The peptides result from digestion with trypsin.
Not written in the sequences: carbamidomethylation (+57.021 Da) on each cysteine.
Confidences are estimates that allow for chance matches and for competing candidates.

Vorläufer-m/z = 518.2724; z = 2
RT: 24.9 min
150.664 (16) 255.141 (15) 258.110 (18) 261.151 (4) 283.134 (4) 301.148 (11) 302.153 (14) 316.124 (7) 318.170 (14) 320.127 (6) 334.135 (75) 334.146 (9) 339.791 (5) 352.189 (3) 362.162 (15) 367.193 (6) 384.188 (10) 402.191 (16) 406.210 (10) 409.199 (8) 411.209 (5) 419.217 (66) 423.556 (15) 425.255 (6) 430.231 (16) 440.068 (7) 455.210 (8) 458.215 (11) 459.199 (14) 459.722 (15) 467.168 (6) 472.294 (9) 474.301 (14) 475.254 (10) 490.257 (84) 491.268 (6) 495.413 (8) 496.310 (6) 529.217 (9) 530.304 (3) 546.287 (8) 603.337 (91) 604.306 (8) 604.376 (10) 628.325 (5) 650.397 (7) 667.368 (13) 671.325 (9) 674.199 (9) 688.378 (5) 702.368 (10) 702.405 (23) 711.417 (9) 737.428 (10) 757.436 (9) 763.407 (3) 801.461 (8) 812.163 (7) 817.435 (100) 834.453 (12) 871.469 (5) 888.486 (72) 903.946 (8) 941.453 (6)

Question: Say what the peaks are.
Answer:
261.151 y2 +NK
318.170 y3 +G
419.217 y4 +T
490.257 y5 +A
603.337 y6 +L
702.405 y7 +V
817.435 y8 +D
888.486 y9 +A
334.135 b3 +FAD
546.287 b5 +VL
301.148 y3-NH3
402.191 y4-NH3
316.124 b3-H2O

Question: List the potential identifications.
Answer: FADVLATGNK - confident